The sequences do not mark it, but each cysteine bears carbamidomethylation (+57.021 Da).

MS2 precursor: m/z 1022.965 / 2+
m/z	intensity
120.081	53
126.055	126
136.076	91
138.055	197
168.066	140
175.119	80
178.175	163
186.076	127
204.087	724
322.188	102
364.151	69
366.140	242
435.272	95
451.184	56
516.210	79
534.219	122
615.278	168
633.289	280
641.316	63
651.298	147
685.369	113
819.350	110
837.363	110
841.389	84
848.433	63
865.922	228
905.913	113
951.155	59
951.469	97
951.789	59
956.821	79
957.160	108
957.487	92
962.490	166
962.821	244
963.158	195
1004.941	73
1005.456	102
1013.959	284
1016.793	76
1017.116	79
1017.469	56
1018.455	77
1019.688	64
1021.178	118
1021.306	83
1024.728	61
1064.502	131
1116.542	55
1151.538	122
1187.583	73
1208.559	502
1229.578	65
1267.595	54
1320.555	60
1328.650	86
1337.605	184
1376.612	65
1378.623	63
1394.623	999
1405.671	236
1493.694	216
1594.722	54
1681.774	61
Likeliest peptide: SFESTVGQ[Deamidated]GSDTYSYIFR
Confidence: firm, 99%
Alternatives: none
Species: Mus musculus | Neutral mass: 2043.915 Da | Stretches of unproven order: S1-F2, D11-T12, S14-Y15
Peak labels: immonium F (120.081), immonium Y (136.076), y1+ (175.119), y2+ (322.188), b3+ (364.151), y3+ (435.272), b4+ (451.184), b5-H2O+ (534.219), b6-H2O+ (633.289), b6+ (651.298), y5+ (685.369), b8-H2O+ (819.350), b8+ (837.363), y15++ (841.389), y6+ (848.433), y16++ (905.913), precursor-H2O++ (1013.959), y8+ (1064.502), y9+ (1151.538), y10+ (1208.559), y11+ (1337.605), y12-H2O+ (1376.612), y12+ (1394.623), y13+ (1493.694), y15+ (1681.774)

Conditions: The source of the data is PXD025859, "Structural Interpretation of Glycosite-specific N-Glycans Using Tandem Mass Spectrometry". Sample details: organism: Mus musculus; material: brain; treatment: sialidase. The peptides result from digestion with trypsin. Acquired on Orbitrap Fusion Lumos with HCD.